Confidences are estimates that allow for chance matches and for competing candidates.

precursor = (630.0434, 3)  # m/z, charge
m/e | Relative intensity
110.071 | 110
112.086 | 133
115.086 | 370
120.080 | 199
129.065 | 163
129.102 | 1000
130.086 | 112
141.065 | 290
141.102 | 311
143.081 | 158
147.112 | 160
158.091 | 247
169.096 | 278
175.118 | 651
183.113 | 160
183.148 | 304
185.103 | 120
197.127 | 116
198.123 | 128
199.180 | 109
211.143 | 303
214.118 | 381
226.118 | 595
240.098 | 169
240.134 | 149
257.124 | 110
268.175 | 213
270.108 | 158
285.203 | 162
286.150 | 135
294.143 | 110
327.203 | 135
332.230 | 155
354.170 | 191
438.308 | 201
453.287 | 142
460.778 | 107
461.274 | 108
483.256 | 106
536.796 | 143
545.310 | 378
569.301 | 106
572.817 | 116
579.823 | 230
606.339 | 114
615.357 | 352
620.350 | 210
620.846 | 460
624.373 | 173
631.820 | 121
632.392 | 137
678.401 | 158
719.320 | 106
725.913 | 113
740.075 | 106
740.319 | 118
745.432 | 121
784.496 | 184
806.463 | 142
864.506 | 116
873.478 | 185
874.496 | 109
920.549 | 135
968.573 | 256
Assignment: KPIVPQKEPSPLLEK[Carbamidomethyl]K (confidence 0.40)
Observed mass: 1887.108 Da
Peak identities: 147.112 -> y1, 332.230 -> y2, 461.274 -> y3, 784.496 -> y6, 968.573 -> y8, 725.913 -> y12++, 438.308 -> b4, 920.549 -> b8, 460.778 -> b8++, 129.102 -> y1-H2O, 130.086 -> y1-NH3, 211.143 -> b4-NH3++, 624.373 -> precursor-NH3+++

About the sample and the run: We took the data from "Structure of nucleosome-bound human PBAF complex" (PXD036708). Taxon: Homo sapiens. The sample: strain: Expi293F; material: purified recombinant PBAF complex bound to acetylated nucleosome; treatment: DSS cross-linking with ADP-BeF3. The sample was digested using trypsin. Spectra were acquired by HCD fragmentation; the instrument was Q Exactive.